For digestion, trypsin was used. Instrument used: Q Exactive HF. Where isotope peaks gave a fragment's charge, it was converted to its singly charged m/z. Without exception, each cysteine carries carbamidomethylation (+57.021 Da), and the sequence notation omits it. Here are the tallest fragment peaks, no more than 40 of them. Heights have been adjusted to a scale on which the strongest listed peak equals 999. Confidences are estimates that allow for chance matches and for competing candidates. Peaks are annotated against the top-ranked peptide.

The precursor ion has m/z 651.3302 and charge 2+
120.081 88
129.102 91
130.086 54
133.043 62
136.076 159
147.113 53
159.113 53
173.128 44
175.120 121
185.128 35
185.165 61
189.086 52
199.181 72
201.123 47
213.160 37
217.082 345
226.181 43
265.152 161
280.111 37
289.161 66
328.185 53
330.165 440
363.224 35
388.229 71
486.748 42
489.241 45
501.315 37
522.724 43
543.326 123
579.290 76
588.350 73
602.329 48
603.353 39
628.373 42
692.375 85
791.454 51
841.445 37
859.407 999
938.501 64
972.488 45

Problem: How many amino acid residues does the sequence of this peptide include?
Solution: It has 12 residues.

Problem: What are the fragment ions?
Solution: 175.120 (y1), 489.241 (y5), 602.329 (y6), 859.407 (y8), 972.488 (y9), 486.748 (y9++), 217.082 (b2), 330.165 (b3), 189.086 (a2), 133.043 (imm. C(cam))

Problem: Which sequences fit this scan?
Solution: SELLPCLGAADR
Certainty: almost certain

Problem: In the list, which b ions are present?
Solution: b2 and b3.

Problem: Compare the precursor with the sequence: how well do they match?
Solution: Calculation gives m/z 651.3295, hence an error of +1.0 ppm.

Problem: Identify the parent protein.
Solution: Transportin-1 (TRN1, Q8H0U4), residues 97 to 108; number of other genes with the same peptide: 3.